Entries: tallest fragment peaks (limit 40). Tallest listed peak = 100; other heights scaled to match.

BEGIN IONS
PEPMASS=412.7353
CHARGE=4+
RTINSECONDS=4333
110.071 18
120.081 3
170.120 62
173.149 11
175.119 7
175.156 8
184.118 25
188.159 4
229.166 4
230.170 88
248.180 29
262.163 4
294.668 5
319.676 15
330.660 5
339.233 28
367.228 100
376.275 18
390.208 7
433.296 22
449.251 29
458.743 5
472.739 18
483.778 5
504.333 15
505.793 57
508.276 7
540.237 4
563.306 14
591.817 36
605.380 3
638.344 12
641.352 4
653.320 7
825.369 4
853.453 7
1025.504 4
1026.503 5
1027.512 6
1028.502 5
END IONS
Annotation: no ion series assigned
Top candidate: not identified
Neutral mass: 1646.912 Da

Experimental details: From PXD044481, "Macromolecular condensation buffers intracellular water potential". Sample species: Mus musculus. Sample details: material: primary lung fibroblasts; tmt channels: control, hypoosmotic, hyperosmotic, low temperature, high temperature (duplicates) mixed in one run. Digested with trypsin. Precursors were fragmented using HCD; instrument: Q Exactive.